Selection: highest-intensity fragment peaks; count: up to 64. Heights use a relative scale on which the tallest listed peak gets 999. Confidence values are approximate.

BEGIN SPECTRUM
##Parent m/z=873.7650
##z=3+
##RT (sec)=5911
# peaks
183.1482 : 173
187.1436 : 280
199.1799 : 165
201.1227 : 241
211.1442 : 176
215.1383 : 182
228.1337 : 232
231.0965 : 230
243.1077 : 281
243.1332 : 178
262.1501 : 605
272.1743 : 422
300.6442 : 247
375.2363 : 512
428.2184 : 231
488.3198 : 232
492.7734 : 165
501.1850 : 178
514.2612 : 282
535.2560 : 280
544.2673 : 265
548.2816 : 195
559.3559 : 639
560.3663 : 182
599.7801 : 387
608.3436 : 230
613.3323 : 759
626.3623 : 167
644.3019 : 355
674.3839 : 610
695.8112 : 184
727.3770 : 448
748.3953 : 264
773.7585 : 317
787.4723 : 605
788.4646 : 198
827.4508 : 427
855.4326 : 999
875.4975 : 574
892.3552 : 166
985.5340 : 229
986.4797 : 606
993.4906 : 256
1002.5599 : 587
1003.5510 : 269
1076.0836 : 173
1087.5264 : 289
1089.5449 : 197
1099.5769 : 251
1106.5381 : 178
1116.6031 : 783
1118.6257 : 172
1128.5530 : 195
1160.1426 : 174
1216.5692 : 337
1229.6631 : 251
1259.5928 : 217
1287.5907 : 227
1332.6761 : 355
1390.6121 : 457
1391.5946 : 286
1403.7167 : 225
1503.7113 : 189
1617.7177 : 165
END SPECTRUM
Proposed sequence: REDIVNQMTEACLNQSLDALLSR (secure)
Formula: C107H183N33O39S2
Calculated monoisotopic mass: 2618.2792 Da
Error: -2.3 ppm
Share of listed intensity explained: 66%
Bonds covered: 17 of 22
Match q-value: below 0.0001
Source protein: Receptor-interacting serine/threonine-protein kinase 2 (RIPK2, O43353)
Residues: 444-466
Measured neutral mass: 2618.273 Da
Order taken from the database: R1-I4, Q15-S16, S22-R23
Fragment ions: b7+ = 855.4326; y10+ = 1116.6031; b5+ = 613.3323; y5+ = 559.3559; y6+ = 674.3839; b8+ = 986.4797; y2+ = 262.1501; y7+ = 787.4723; y9+ = 1002.5599; y3+ = 375.2363; b12+ = 1390.6121; b6+ = 727.3770; b10-H2O++ = 599.7801; y12+ = 1332.6761; b11++ = 644.3019; b10+ = 1216.5692; b9+ = 1087.5264; b4+ = 514.2612; int. NQ = 243.1077; b9-H2O++ = 535.2560; b9++ = 544.2673; y11+ = 1229.6631; y10-NH3+ = 1099.5769; int. SL = 201.1227; int. LN = 228.1337; y4+ = 488.3198; b7++ = 428.2184; int. TE = 231.0965; y9-NH3+ = 985.5340; b11+ = 1287.5907; y13+ = 1403.7167; b13+ = 1503.7113; b12++ = 695.8112; y9-H2O++ = 492.7734; b14+ = 1617.7177

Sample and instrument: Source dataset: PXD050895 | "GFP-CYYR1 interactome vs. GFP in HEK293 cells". The sample originates from Homo sapiens. Sample conditions: strain: HEK293; material: cell lysate; extract: GFP-Trap affinity pull-down. The peptides come from proteins digested with trypsin. Mass spectrometer Q Exactive HF-X, fragmentation HCD.